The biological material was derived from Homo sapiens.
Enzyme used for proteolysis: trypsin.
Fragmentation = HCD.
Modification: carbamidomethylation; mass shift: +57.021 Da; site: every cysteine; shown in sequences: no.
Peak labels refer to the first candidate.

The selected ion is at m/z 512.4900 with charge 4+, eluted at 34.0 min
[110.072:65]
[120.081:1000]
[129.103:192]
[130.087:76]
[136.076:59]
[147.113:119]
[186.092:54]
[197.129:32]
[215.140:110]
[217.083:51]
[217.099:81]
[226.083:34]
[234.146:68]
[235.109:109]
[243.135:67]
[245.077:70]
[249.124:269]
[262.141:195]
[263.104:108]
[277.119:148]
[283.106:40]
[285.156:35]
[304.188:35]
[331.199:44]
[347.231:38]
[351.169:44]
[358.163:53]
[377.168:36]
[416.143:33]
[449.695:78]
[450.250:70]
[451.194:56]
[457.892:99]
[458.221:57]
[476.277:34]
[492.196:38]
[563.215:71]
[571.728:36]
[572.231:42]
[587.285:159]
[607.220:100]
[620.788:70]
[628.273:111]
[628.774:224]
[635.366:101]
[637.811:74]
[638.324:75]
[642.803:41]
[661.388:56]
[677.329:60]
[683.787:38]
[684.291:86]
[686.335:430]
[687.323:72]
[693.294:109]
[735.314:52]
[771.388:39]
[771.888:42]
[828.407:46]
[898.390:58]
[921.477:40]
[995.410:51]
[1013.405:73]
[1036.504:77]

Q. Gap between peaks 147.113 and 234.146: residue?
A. With a residue mass of 87.032, serine (S) matches the gap of 87.033.

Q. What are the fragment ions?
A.
m/z 110.07: immonium H
m/z 120.08: immonium F
m/z 129.10: y1-H2O
m/z 130.09: y1-NH3
m/z 147.11: y1
m/z 215.14: internal EL-CO
m/z 217.08: internal DE-CO
m/z 234.15: y2
m/z 235.11: a2
m/z 243.14: internal EL
m/z 245.08: internal DE
m/z 263.10: b2
m/z 285.16: internal NGL
m/z 331.20: y6(2+)
m/z 347.23: y3
m/z 416.14: internal DENG
m/z 451.19: internal PTHD
m/z 457.89: y12(3+)
m/z 476.28: y4
m/z 563.22: b5
m/z 587.29: y10(2+)
m/z 637.81: y11(2+)
m/z 661.39: y6
m/z 677.33: y12-H2O(2+)
m/z 686.34: y12(2+)
m/z 771.39: y14(2+)
m/z 771.89: y14(2+) M+1
m/z 828.41: y15(2+)
m/z 921.48: y8
m/z 1036.50: y9

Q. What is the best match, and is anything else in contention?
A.
  FDENGLPTHDMEGKELSK [high]